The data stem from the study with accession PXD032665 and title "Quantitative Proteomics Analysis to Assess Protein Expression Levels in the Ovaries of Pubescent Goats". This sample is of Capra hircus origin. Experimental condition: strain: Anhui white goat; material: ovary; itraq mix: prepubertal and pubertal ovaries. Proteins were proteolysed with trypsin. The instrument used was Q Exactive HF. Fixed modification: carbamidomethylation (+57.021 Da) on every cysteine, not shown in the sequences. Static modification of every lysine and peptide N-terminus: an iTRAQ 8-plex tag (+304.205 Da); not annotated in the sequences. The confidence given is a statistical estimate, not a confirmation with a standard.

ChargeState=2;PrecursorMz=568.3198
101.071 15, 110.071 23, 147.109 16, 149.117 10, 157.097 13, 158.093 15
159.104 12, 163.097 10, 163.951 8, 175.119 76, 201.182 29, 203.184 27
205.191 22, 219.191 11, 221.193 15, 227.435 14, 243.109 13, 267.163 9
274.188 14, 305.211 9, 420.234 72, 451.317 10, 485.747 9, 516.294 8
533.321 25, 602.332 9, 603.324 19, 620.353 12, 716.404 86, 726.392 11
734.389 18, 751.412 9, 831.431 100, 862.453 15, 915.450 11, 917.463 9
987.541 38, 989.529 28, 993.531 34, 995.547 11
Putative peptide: DLSNQVR
Assignment confidence: very strong
Chemical formula: C40[13C]7H82N15[15N]O16
Calculated monoisotopic mass: 1134.6300 Da
Precursor error: -4.3 ppm
Intensity explained: 45%
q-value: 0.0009
Neutral mass: 1134.625 Da
Order not shown by the fragments: none
Fragment annotation:
y(1) 175.119
y(2) 274.188
y(4) 516.294
y(5) 603.324
y(6) 716.404
b(1) 420.234
b(2) 533.321
b(3) 620.353
b(4) 734.389
b(5) 862.453
y(1)-17 158.093
internal-NQ 243.109
Imm-Q 101.071
whole tag 305.211